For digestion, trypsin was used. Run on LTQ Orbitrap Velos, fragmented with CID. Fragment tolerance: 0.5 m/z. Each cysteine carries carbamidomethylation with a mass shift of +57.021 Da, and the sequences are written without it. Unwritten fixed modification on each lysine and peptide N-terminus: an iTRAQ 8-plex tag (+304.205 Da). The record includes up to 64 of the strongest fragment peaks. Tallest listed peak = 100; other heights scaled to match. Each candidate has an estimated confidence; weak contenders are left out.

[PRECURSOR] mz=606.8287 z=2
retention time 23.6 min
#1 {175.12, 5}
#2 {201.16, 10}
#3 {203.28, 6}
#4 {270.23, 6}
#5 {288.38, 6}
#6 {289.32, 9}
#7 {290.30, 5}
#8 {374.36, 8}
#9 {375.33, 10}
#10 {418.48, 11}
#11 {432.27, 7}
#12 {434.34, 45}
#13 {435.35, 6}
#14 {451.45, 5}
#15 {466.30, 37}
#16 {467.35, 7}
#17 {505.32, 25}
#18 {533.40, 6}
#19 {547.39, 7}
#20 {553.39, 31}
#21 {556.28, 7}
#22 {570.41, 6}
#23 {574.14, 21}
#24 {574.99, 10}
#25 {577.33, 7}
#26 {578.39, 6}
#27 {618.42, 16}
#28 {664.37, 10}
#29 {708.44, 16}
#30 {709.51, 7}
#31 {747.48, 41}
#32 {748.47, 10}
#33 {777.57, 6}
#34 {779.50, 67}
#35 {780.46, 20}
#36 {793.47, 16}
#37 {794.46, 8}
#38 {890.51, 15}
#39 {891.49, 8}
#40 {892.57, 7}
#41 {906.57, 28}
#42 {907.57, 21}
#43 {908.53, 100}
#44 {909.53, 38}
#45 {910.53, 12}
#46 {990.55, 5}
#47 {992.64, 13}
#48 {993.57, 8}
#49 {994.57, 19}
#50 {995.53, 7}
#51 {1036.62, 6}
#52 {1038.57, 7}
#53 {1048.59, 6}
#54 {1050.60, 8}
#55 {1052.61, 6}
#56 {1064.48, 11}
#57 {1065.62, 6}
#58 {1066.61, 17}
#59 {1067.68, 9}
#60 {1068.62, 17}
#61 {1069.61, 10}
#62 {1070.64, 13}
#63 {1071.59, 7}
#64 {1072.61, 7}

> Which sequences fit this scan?
1. EALEYQR | confident

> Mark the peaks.
175.12 y1, 289.32 y4-H2O 2+, 434.34 b1, 435.35 b1 13C, 466.30 y3, 467.35 y3 13C, 505.32 b2, 577.33 y4-H2O, 618.42 b3, 708.44 y5, 709.51 y5 13C, 747.48 b4, 748.47 b4 13C, 779.50 y6, 780.46 y6 13C, 1038.57 b6

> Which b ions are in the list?
b1, b2, b3, b4 and b6.

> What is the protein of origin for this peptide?
SWI/SNF related, matrix associated, actin dependent regulator of chromatin, subfamily c, member 2 (Smarcc2, D4A510, Rattus norvegicus), residues 949 to 955.

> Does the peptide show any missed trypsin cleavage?
Missed cleavages: none.

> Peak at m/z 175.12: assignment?
m/z 175.12, ion y1, the last residue (R), charge 1+.